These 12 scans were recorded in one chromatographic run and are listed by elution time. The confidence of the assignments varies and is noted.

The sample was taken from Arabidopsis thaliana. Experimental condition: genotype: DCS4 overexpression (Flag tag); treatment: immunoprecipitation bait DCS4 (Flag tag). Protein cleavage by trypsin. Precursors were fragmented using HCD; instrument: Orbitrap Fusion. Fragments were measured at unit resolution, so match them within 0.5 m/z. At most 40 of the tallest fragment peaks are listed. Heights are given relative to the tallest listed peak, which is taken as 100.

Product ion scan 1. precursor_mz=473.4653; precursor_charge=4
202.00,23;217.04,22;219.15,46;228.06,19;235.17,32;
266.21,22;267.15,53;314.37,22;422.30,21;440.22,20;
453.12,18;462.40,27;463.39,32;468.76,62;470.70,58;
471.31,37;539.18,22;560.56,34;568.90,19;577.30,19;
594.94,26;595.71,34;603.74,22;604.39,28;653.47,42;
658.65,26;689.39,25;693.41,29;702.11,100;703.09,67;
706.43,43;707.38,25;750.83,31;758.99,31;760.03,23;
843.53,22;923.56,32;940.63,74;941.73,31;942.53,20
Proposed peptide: GVAM(ox)NPVEHPHGGGNHQH - almost certain, 99%
Peak labels: y(13)++ = 702.11, y(9)+ = 940.63, y(9)++ = 470.70, y(7)+ = 706.43, y(12)++ = 653.47, y(9)+ isotope = 941.73, y(14)++ = 758.99, y(11)-H2O++ = 594.94, y(7)+ isotope = 707.38, y(10)++ = 539.18, y(11)++ = 603.74, y(8)+ = 843.53, y(9)+++ = 314.37, y(2)-H2O+ = 266.21, y(8)++ = 422.30, b(3)+ = 228.06, b(14)+++ = 453.12

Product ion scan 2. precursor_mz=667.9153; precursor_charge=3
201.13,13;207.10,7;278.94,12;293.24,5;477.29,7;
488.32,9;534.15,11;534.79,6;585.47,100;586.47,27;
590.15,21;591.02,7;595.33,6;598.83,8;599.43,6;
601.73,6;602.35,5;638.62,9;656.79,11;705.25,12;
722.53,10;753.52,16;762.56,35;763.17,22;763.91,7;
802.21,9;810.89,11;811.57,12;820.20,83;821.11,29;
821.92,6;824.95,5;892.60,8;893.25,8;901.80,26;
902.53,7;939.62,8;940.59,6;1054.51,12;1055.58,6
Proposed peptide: no reliable match

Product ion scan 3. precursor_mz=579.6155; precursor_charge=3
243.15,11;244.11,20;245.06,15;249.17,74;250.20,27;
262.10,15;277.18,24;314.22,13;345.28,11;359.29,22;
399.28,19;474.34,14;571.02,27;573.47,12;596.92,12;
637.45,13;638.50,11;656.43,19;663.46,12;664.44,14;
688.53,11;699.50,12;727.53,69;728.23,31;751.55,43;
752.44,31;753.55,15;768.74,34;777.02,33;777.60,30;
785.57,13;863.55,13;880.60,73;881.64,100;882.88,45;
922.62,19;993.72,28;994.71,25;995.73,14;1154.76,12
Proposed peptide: AIVGANAFAHESGIHQD - almost certain, 99%
Peak labels: y(14)++ = 727.53, y(15)++ = 777.02, y(9)+ = 993.72, y(10)++ = 571.02, y(2)-H2O+ = 244.11, y(6)+ = 656.43, y(3)+ = 399.28, y(8)+ = 922.62, y(2)+ = 262.10, y(7)+ = 785.57, y(12)++ = 663.46

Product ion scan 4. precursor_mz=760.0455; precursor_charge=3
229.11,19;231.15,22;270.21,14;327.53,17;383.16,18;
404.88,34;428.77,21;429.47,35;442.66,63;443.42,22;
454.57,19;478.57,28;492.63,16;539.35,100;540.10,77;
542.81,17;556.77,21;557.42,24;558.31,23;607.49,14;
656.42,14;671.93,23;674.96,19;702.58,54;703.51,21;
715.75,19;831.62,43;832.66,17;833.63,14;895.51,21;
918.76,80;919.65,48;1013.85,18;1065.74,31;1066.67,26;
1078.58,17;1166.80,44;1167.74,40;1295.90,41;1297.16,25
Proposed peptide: M(ox)T(-h2o)PTKPMVVETFSEYPPLGR - about even, 45% / M(ox)TPT(-h2o)KPMVVETFSEYPPLGR - less likely, 30% / anything else - less likely, 25%
Peak labels under the best match: y(5)+ = 539.35, y(8)+ = 918.76, y(4)+ = 442.66, y(6)+ = 702.58, y(8)+ isotope = 919.65, y(10)+ = 1166.80, y(7)+ = 831.62, y(11)+ = 1295.90, y(10)+ isotope = 1167.74, b(4)+ = 429.47, y(9)+ = 1065.74, y(9)+ isotope = 1066.67, b(5)+ = 557.42, b(12)-H2O++ = 671.93, b(2)+ = 231.15, b(10)++ = 556.77, y(6)+ isotope = 703.51, b(13)-H2O++ = 715.75, y(7)+ isotope = 832.66, b(9)++ = 492.63, b(11)++ = 607.49

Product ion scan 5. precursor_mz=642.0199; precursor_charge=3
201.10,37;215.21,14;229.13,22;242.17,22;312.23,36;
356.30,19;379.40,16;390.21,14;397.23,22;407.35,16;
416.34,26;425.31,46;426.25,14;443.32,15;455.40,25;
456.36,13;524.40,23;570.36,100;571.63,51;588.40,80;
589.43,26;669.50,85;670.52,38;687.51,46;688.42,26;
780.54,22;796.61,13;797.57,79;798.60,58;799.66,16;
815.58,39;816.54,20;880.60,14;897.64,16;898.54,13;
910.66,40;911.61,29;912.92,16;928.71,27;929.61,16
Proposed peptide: EVTIVNTGT(-h2o)VLQVGDGIAR - less likely, 30% / EVTIVNT(-h2o)GTVLQVGDGIAR - less likely, 20% / EVTIVNTGTVLQVGD(-h2o)GIAR - less likely, 20% / EVT(-h2o)IVNTGTVLQVGDGIAR - less likely, 5% / anything else - less likely, 25%
Peak labels under the best match: y(6)-H2O+ = 570.36, y(6)+ = 588.40, y(7)+ = 687.51, b(4)-H2O+ = 425.31, y(8)+ = 815.58, a(2)+ = 201.10, b(3)-H2O+ = 312.23, y(9)+ = 928.71, y(4)+ = 416.34, y(6)+ isotope = 589.43, y(7)+ isotope = 688.42, b(5)-H2O+ = 524.40, b(2)+ = 229.13, y(8)+ isotope = 816.54, b(9)+ = 897.64, y(9)+ isotope = 929.61, b(7)++ = 379.40, b(4)+ = 443.32, b(4)-H2O+ isotope = 426.25, b(8)-H2O+ = 796.61

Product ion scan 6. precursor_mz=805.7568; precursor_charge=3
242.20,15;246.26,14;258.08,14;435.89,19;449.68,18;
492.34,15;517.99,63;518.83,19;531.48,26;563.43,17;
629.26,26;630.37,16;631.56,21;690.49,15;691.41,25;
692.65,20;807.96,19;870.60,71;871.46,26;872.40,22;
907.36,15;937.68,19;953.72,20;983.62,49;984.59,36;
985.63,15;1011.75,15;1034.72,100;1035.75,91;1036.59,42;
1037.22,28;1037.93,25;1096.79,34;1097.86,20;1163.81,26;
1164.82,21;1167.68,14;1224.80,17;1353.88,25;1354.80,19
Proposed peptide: M(ox)LREE(-h2o)LQLLQEPGSYVGEVVK - less likely, 20% / M(ox)LRE(-h2o)ELQLLQEPGSYVGEVVK - less likely, 20% / anything else - about even, 60%
Peak labels under the best match: y(10)+ = 1034.72, a(7)+ = 870.60, y(10)++ = 517.99, a(8)+ = 983.62, a(9)+ = 1096.79, y(5)+ = 531.48, y(11)+ = 1163.81, b(11)++ = 691.41, y(11)+ isotope = 1164.82, y(9)+ = 937.68, b(8)+ = 1011.75, y(2)+ = 246.26

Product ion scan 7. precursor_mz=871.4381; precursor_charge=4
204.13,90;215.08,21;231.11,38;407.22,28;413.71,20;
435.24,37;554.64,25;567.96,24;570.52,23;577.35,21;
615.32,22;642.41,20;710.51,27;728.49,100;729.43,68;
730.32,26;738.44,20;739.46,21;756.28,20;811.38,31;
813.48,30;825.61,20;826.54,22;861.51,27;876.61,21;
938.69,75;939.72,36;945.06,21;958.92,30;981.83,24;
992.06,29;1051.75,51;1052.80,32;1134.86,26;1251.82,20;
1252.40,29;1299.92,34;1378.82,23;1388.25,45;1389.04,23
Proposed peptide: KGSITQIPILTM(ox)PNDDITHPTPDLTGYITEGQ - highly likely, 90%
Peak labels: b(7)+ = 728.49, y(2)+ = 204.13, b(9)+ = 938.69, b(10)+ = 1051.75, b(9)+ isotope = 939.72, b(12)+ = 1299.92, b(10)+ isotope = 1052.80, b(15)++ = 813.48, y(6)+ = 710.51, b(11)-H2O+ = 1134.86, y(9)+ = 981.83, b(6)+ = 615.32, b(11)++ = 577.35, b(23)++ = 1251.82, b(8)++ = 413.71, b(8)+ = 825.61, b(14)++ = 756.28

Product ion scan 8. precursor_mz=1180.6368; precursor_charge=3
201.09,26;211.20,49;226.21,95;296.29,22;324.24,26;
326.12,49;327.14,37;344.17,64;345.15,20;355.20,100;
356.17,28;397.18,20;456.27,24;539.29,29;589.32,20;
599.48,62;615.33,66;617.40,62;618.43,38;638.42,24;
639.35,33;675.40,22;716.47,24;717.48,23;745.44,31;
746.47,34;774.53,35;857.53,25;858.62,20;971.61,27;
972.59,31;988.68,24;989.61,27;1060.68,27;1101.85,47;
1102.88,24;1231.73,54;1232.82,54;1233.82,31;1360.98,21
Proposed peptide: EVDVPVVGGHAGVTILPLLSQVKPPSSFTPQEIE - about even, 60% / anything else - about even, 40%
Peak labels: y(5)+ = 615.33, b(3)+ = 344.17, y(11)+ = 1231.73, b(2)-H2O+ = 211.20, b(6)+ = 639.35, b(10)+ = 989.61, b(11)+ = 1060.68, b(10)-H2O+ = 971.61, a(2)+ = 201.09, y(6)+ = 716.47

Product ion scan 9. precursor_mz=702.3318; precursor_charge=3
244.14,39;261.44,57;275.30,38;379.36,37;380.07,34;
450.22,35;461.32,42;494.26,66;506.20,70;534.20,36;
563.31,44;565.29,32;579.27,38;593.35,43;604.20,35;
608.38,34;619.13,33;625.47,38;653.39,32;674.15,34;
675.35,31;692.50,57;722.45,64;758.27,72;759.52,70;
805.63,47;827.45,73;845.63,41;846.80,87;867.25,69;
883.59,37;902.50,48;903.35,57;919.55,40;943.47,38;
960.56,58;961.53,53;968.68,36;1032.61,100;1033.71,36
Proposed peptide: DGNEYLINLIDSPGHVDFS - almost certain, 99%
Peak labels: b(9)+ = 1032.61, y(7)+ = 758.27, y(9)+ = 960.56, b(6)+ = 692.50, b(7)+ = 805.63, y(8)+ or y(15)++ = 845.63, b(8)+ = 919.55, b(5)+ = 579.27, b(9)+ isotope = 1033.71, y(5)+ = 604.20

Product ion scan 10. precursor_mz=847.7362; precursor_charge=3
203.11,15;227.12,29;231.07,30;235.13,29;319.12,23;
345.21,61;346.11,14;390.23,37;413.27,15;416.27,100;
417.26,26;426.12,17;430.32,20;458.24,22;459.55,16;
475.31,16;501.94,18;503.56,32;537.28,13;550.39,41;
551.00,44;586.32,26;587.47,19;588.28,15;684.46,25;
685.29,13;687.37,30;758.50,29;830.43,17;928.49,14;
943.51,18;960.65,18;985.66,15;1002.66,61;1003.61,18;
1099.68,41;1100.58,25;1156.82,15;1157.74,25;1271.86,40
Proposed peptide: TENLPEYIFYDGPPFATGLPHY - almost certain, 99%
Peak labels: y(3)+ = 416.27, b(3)+ = 345.21, y(9)+ = 1002.66, y(10)++ = 550.39, y(10)+ = 1099.68, y(12)+ = 1271.86, y(6)+ = 687.37, b(2)+ = 231.07, y(7)+ = 758.50, y(3)+ isotope = 417.26, y(5)+ = 586.32, b(6)+ = 684.46, y(10)+ isotope = 1100.58, y(2)+ = 319.12, b(4)+ = 458.24, a(4)+ = 430.32, b(8)-NH3+ = 943.51, b(8)+ = 960.65, y(9)++ = 501.94, y(9)+ isotope = 1003.61, b(7)-NH3+ = 830.43, a(2)+ = 203.11, b(5)-H2O+ = 537.28, b(6)+ isotope = 685.29

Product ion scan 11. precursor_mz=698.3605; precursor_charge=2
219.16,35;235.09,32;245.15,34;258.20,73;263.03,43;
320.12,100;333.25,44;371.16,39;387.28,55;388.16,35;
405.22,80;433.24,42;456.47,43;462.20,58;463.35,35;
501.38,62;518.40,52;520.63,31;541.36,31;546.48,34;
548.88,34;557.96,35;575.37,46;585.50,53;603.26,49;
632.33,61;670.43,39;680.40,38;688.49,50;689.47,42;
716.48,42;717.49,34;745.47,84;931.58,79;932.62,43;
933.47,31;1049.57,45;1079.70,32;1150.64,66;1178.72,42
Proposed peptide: FDGILGLGFQEIS - highly likely, 95%
Peak labels: b(3)+ = 320.12, a(4)+ = 405.22, b(6)+ = 603.26, b(2)+ = 263.03, b(7)+ = 716.48, b(4)+ = 433.24, y(6)+ = 680.40, y(2)+ = 219.16, a(2)+ = 235.09

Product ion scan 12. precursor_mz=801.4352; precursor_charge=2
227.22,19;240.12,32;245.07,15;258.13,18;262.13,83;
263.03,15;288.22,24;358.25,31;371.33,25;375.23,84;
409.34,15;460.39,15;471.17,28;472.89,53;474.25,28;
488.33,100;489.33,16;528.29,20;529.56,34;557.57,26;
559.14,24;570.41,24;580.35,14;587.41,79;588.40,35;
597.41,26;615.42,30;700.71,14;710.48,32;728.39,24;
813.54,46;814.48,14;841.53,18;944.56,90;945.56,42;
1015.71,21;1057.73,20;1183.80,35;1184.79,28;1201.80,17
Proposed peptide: NM(ox)IIVPEMIGSIIGV - almost certain, 99%
Peak labels: y(5)+ or b(4)+ = 488.33, b(8)+ = 944.56, b(3)+ = 375.23, b(2)+ = 262.13, b(5)+ = 587.41, b(7)+ = 813.54, b(8)+ isotope = 945.56, b(5)+ isotope = 588.40, b(3)-NH3+ = 358.25, b(4)-NH3+ = 471.17, y(3)+ = 288.22, b(5)-NH3+ = 570.41, y(10)+ = 1015.71, b(9)+ = 1057.73, b(11)+ = 1201.80, b(2)-NH3+ = 245.07, a(4)+ = 460.39, b(7)+ isotope = 814.48